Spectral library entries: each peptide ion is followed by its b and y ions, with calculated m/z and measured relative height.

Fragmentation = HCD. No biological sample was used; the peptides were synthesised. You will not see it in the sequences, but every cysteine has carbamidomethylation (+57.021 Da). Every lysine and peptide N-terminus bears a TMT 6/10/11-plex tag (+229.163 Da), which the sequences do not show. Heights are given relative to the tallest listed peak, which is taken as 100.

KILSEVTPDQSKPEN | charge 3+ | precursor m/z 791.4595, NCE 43
133.061;3 [y1] 262.103;2 [y2] 294.218;24 [b1²⁺] 350.760;27 [b2²⁺] 359.156;15 [y3]
407.302;35 [b3²⁺] 450.818;43 [b4²⁺] 515.339;100 [b5²⁺] 564.873;18 [b6²⁺] 587.428;30 [b1]
615.397;7 [b7²⁺] 700.512;12 [b2] 716.414;7 [y4] 721.437;1 [b9²⁺] 803.446;5 [y5]
813.596;8 [b3] 900.628;8 [b4] 931.505;3 [y6] 1029.671;17 [b5] 1128.739;5 [b6]
1143.584;3 [y8] 1229.787;2 [b7]

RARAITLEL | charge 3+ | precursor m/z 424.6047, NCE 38
132.102;91 [y1] 193.639;2 [b1²⁺] 261.145;2 [y2] 307.208;14 [b3²⁺] 342.727;23 [b4²⁺]
386.271;9 [b1] 399.269;28 [b5²⁺] 449.793;100 [b6²⁺] 457.308;2 [b2] 506.335;46 [b7²⁺]
570.856;35 [b8²⁺] 613.410;2 [b3] 898.578;5 [b6]

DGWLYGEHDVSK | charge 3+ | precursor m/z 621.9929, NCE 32
345.197;9 [b1] 376.276;19 [y1] 402.219;4 [b2] 407.735;65 [y5²⁺] 463.308;84 [y2]
472.256;4 [y6²⁺] 500.767;12 [y7²⁺] 562.376;73 [y3] 582.298;13 [y8²⁺] 588.298;31 [b3]
594.288;31 [b8²⁺] 638.840;3 [y9²⁺] 651.801;100 [b9²⁺] 677.403;98 [y4] 701.382;58 [b4]
744.852;5 [b11²⁺] 760.391;6 [y11²⁺] 814.462;18 [y5] 864.445;24 [b5] 921.467;25 [b6]
943.505;3 [y6] 1000.526;10 [y7] 1050.509;65 [b7] 1163.589;4 [y8] 1302.595;1 [b9]

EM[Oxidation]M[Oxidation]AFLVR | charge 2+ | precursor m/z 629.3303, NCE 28
175.119;100 [y1] 274.187;6 [y2] 359.213;27 [b1] 387.271;4 [y3] 506.248;4 [b2]
534.340;3 [y4] 605.377;9 [y5] 653.284;2 [b3] 724.321;6 [b4] 752.412;3 [y6]
871.389;10 [b5] 899.448;3 [y7] 984.473;12 [b6] 1083.542;9 [b7]

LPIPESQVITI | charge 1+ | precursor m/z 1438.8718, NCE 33
233.150;1 [y2] 343.254;71 [b1] 440.307;27 [b2] 553.391;100 [b3] 779.486;18 [b5]
866.518;11 [b6] 886.488;14 [y8] 994.577;28 [b7] 1093.646;30 [b8] 1096.625;8 [y10]
1206.729;19 [b9] 1307.777;7 [b10]

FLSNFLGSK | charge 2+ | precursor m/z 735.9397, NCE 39
376.276;36 [y1] 377.239;100 [b1] 463.308;25 [y2] 490.323;54 [b2] 520.329;72 [y3]
577.355;28 [b3] 633.413;43 [y4] 691.398;41 [b4] 780.482;26 [y5] 838.466;39 [b5]
894.525;19 [y6] 951.550;23 [b6] 981.557;38 [y7] 1008.572;11 [b7] 1094.641;26 [y8]
1095.604;15 [b8]

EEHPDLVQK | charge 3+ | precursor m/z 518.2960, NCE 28
252.671;3 [y2²⁺] 302.205;4 [y3²⁺] 313.161;8 [b3²⁺] 358.747;1 [y4²⁺] 359.213;3 [b1]
361.687;2 [b4²⁺] 376.276;27 [y1] 419.201;100 [b5²⁺] 464.787;65 [y6²⁺] 475.743;87 [b6²⁺]
488.255;11 [b2] 504.334;90 [y2] 525.277;47 [b7²⁺] 589.306;9 [b8²⁺] 597.838;1 [y8²⁺]
603.403;34 [y3] 625.314;57 [b3] 716.487;13 [y4] 831.514;4 [y5] 837.394;2 [b5]
928.567;2 [y6] 950.478;2 [b6] 1049.547;1 [b7]